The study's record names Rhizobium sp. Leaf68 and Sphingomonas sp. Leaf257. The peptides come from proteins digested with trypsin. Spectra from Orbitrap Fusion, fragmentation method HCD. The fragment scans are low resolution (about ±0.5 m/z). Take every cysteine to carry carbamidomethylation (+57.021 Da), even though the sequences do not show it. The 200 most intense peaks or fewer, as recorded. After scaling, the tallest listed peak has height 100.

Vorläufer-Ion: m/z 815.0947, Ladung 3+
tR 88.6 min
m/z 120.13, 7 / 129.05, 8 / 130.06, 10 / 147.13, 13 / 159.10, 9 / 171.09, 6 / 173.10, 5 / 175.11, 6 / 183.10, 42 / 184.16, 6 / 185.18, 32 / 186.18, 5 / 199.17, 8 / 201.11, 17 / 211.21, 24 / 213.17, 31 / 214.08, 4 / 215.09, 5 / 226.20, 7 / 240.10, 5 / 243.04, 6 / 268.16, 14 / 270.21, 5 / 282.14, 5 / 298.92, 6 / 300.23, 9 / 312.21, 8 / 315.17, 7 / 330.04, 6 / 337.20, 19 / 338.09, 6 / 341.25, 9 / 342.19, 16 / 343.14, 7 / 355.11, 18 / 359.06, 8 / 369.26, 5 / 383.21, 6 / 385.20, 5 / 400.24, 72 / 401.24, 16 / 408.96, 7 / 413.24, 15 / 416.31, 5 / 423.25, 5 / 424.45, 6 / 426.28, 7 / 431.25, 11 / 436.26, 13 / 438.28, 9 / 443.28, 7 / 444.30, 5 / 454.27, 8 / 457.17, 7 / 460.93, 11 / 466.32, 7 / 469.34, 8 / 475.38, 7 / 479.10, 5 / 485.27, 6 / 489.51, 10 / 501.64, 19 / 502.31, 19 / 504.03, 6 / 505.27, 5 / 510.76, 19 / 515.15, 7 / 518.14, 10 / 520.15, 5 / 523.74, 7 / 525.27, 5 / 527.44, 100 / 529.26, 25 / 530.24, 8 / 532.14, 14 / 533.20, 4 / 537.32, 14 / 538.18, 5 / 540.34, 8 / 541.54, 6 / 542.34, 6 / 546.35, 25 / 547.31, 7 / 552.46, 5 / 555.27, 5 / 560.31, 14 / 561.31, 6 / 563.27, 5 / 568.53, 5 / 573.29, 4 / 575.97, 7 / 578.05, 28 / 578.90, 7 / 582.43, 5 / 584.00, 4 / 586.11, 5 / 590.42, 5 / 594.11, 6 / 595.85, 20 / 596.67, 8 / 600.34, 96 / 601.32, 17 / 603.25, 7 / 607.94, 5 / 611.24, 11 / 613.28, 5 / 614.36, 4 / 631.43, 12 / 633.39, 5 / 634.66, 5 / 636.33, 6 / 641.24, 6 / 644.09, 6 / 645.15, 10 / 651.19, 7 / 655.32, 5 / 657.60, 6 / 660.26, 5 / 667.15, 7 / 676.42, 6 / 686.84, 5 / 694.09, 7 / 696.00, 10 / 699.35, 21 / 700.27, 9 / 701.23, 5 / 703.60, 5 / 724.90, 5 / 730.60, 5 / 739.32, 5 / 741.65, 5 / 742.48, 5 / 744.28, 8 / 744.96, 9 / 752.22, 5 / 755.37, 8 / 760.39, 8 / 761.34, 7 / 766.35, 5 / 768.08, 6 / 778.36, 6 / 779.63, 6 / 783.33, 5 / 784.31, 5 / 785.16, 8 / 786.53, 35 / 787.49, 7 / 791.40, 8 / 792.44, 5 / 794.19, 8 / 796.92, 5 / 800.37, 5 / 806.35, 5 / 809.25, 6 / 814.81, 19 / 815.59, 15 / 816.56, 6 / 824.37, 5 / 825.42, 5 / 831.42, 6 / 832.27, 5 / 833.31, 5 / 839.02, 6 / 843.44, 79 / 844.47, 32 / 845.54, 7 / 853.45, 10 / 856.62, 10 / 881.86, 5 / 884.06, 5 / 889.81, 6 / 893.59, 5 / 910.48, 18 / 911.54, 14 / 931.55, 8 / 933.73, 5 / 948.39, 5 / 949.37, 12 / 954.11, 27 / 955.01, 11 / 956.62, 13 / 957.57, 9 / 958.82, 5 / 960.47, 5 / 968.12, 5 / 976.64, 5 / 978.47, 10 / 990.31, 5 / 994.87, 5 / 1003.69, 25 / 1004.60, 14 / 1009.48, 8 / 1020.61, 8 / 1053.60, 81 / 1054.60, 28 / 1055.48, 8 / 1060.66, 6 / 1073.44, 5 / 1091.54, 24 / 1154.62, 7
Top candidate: LVEAFACGTAAVVTPIGSVAEPAGR (0.99)
Calculated monoisotopic mass: 2442.2577 Da
Mass error: +1.9 ppm
Cleavages seen: 20 of 24
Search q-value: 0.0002
Residues the ladder does not order: L1-V2, G8-T9, P22-G24
Peak assignments: y11++ at 527.44, y6 at 600.34, y11 at 1053.60, y9 at 843.44, y4 at 400.24, y8 at 786.53, a2 at 185.18, y9 isotope at 844.47, b2 at 213.17, y11 isotope at 1054.60, y12++ at 578.05, y5 at 529.26, b11 at 1091.54, y7 at 699.35, b12++ at 595.85, y6 isotope at 601.32, y4 isotope at 401.24, b3 at 342.19, b4 at 413.24, b5 at 560.31, y10 at 956.62, b9 at 949.37, b6 at 631.43, b14++ at 696.00, y10 isotope at 957.57, y7 isotope at 700.27, b10 at 1020.61, y5 isotope at 530.24, b7 at 791.40, y12 at 1154.62, y8 isotope at 787.49, immonium F at 120.13, y1 at 175.11, b5 isotope at 561.31, b7 isotope at 792.44